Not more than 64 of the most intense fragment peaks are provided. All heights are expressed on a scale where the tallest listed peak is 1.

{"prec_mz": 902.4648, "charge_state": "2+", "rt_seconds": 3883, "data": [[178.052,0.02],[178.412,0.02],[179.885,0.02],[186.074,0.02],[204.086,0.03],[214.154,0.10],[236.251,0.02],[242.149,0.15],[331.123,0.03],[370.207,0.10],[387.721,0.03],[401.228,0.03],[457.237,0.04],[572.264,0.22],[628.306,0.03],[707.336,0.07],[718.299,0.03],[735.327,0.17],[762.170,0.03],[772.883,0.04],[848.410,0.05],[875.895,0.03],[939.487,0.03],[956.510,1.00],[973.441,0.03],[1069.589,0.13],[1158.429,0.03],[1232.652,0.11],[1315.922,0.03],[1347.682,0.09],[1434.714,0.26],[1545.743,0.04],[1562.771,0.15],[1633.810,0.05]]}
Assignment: (cam)-IAQSDYIPTQQDVLR
Match probability: 75%
Other candidates: anything else [25%]
Neutral mass: 1802.915 Da
Peak identities:
  956.51 y8
  1434.71 y12
  572.26 b5
  735.33 b6
  1562.77 y13
  242.15 b2
  1069.59 y9
  1232.65 y10
  370.21 b3
  214.15 a2
  1347.68 y11
  707.34 a6
  1633.81 y14
  848.41 b7
  1545.74 y13-NH3
  457.24 b4
  772.88 y13-H2O++
  718.30 b6-NH3
  939.49 y8-NH3
  331.12 internal QSD

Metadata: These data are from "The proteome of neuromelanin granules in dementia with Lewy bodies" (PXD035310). This one is from Homo sapiens. Proteolysis was carried out with trypsin. Spectra from Orbitrap Fusion Lumos, fragmentation method HCD.